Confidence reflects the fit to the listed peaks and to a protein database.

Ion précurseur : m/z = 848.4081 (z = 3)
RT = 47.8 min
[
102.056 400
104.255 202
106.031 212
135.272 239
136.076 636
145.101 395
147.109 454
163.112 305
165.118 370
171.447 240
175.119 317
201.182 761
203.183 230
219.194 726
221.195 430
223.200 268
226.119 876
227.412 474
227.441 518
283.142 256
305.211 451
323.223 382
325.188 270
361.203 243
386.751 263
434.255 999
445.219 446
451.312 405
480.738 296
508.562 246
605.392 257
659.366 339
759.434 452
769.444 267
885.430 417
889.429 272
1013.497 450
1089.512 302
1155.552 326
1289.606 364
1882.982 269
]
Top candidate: (+304.21)-EGPWDAEAEVAAGAGGGGGPAAWR
Assignment confidence: very likely, 90%
Mods: an iTRAQ 8-plex tag on the N-terminus | Calculated mass: 2542.2144 Da | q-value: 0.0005 | Taxon: Capra hircus | Neutral mass: 2542.202 Da
Explained peaks: 102.056: imm(E); 175.119: y1; 226.119: int(GPA); 283.142: int(GGPA); 305.211: intact tag; 361.203: y2; 434.255: b1; 885.430: y10; 889.429: b5; 1013.497: y12; 1089.512: b7; 1155.552: y14; 1289.606: b9

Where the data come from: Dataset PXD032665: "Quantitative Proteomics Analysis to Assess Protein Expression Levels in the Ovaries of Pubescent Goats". In terms of species, the sample is from Capra hircus. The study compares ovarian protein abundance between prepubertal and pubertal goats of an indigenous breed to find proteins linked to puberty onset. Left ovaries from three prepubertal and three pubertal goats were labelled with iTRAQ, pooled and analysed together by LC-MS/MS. Recorded for this sample: strain: Anhui white goat; material: ovary; itraq mix: prepubertal and pubertal ovaries. Digestion was done with trypsin. These spectra were measured on Q Exactive HF.